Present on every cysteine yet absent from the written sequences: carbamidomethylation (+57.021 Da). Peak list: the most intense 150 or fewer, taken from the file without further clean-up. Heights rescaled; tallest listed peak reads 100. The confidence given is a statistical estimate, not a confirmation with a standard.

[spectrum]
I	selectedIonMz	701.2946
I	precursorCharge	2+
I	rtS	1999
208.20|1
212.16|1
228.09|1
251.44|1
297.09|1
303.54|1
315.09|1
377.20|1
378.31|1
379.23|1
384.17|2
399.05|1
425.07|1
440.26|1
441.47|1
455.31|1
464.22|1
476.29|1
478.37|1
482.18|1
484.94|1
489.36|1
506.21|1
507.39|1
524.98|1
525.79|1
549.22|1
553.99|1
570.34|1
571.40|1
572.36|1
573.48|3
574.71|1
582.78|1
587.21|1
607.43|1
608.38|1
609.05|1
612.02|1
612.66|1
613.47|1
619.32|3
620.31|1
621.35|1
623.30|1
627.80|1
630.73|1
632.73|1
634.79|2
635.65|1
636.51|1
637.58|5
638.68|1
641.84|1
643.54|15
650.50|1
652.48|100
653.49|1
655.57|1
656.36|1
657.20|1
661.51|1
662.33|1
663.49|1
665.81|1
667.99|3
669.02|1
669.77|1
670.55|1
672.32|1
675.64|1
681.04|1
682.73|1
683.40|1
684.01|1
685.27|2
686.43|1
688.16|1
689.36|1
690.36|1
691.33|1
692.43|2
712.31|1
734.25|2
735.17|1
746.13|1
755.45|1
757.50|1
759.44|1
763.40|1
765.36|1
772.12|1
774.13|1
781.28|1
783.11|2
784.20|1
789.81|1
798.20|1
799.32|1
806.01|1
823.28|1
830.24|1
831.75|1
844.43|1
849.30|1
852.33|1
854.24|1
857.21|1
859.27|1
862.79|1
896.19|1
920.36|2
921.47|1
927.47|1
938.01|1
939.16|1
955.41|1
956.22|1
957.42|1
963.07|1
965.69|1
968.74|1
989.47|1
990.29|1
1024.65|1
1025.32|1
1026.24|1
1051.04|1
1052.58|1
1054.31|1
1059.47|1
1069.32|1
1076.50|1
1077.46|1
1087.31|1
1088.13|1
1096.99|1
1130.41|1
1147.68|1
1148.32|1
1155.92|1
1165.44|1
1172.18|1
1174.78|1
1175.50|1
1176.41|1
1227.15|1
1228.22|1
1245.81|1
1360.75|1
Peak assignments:
619.32  y5
667.99  b6
652.48  p-98(2+)
620.31  y5 M+1
669.02  b6 M+1
Candidate sequences:
1) RASS[+79.9663]ADDIEAMR (confidence 0.55)
2) RAS[+79.9663]SADDIEAMR (confidence 0.35)
Positional isomers that this scan does not fully resolve.
Taxon: Mus musculus | Measured neutral mass: 1400.575 Da

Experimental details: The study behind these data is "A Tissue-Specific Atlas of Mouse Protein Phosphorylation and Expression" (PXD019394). The sample was taken from Mus musculus. Recorded for this sample: run type: fraction series; material: testis; extract: phosphopeptides, SCX-IMAC enrichment; fraction: 10. Protein cleavage by trypsin. Recorded with CID fragmentation (instrument: LTQ Orbitrap). Expect fragment mass errors of up to 0.5 m/z.